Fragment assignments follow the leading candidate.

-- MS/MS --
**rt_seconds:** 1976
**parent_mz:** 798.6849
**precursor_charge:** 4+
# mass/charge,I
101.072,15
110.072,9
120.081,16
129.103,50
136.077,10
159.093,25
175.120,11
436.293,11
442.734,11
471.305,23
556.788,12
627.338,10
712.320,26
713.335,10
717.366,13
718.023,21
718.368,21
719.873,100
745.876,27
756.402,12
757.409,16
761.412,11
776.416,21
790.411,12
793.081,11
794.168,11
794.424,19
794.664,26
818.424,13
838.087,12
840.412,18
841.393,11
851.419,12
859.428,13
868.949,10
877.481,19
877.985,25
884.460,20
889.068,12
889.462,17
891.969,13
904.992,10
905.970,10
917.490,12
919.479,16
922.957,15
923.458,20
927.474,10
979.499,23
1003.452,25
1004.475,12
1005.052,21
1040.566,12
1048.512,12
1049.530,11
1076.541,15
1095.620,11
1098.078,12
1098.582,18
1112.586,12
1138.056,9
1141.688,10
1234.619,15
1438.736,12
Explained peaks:
immonium Q: 101.072
immonium Y: 136.077
y1: 175.120
internal KLPP: 436.293
b8^2: 442.734
b10^2: 556.788
y6: 712.320
y12^2: 719.873
b7: 756.402
y13^2: 776.416
parent-H2O^4: 794.168
parent-NH3^4: 794.424
b16^2: 877.481
b16^2+i: 877.985
b8: 884.460
y15^2: 904.992
b17-NH3^2: 917.490
y8: 1003.452
y17^2: 1005.052
y18^2: 1040.566
y19^2: 1098.078
y19^2+i: 1098.582
b10: 1112.586
y12: 1438.736
Putative IDs:
1. SVRNGLEQLDASLEKLPPLKYQGEYSTR (0.90)
Modified residues: none
Formula: C140H227N39O46
Monoisotopic mass: 3190.6622 Da
Bonds covered: 11 of 27
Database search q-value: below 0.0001
Precursor neutral mass: 3190.710 Da

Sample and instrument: organism=Acididesulfobacillus acetoxydans. Conditions of this sample: strain: DSM 29876; material: cells; medium: anoxic basal medium with glycerol and yeast extract; time: mid-exponential phase; treatment: sulfate as electron acceptor (20 mM sulfate). Proteins were digested with trypsin. Acquisition details: instrument Orbitrap Exploris 480, fragmentation HCD.